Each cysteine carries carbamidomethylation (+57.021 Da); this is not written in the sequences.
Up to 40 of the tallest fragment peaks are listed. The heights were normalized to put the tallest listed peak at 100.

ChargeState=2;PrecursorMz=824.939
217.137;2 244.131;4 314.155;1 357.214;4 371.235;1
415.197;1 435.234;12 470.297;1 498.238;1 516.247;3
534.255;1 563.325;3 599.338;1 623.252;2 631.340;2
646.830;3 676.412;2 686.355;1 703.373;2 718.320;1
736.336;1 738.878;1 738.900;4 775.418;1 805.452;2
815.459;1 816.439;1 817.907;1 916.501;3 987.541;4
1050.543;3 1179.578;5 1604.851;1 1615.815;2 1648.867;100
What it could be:
1. TAALLENMELKPYR (prob. 99%)
Modifications: none | Formula: C73H121N19O22S | Calculated mass: 1647.8654 Da | Matched intensity: 81% | Taxon: Akkermansia muciniphila | Precursor neutral mass: 1647.863 Da | Residues whose order the peaks leave open: T1-A2, N7-M8, P12-R14
Marked peaks:
y3	435.234
y4	563.325
y5	676.412
y6	805.452
y8	1050.543
y9	1179.578
y10^2	646.830
y11^2	703.373
y12^2	738.900
b3	244.131
b4	357.214
b5	470.297
b6	599.338
precursor-NH3^2	816.439
precursor	1648.867

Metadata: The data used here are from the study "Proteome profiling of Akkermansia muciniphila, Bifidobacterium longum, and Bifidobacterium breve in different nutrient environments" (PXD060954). The sample originates from Akkermansia muciniphila ATCC BAA-835. Sample conditions: strain: ATCC BAA-835; treatment: monoculture; medium: BHI base medium; material: cell pellet; time: 24 h. Proteolysis: trypsin. Tandem mass spectra were obtained on timsTOF Pro.